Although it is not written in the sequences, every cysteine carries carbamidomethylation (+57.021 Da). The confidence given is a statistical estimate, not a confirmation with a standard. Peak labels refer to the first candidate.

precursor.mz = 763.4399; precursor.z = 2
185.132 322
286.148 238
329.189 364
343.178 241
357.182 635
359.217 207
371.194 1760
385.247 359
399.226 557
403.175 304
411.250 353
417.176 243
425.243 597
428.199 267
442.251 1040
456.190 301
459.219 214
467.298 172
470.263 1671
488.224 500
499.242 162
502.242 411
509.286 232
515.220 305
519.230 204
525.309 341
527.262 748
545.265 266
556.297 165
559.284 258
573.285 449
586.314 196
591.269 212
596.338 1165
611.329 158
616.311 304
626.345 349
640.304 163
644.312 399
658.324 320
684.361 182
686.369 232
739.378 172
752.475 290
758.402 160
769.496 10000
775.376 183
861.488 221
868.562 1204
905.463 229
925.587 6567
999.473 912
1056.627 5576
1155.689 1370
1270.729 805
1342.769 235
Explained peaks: 371.194 is b4+; 385.247 is y7++; 470.263 is b5+; 658.324 is b7+; 739.378 is b8-H2O+; 752.475 is y7-NH3+; 769.496 is y7+; 868.562 is y8+; 925.587 is y9+; 1056.627 is y10+; 1155.689 is y11+; 1270.729 is y12+
Leading candidate: LAADVMGVPTVIIAR - 0.90
Molecular formula: C68H120N18O19S
Monoisotopic mass: 1524.8698 Da
Precursor error: -3.0 ppm
Precursor neutral mass: 1524.865 Da
Residues whose order the peaks leave open: L1-A3, P9-R15

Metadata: Protease: trypsin.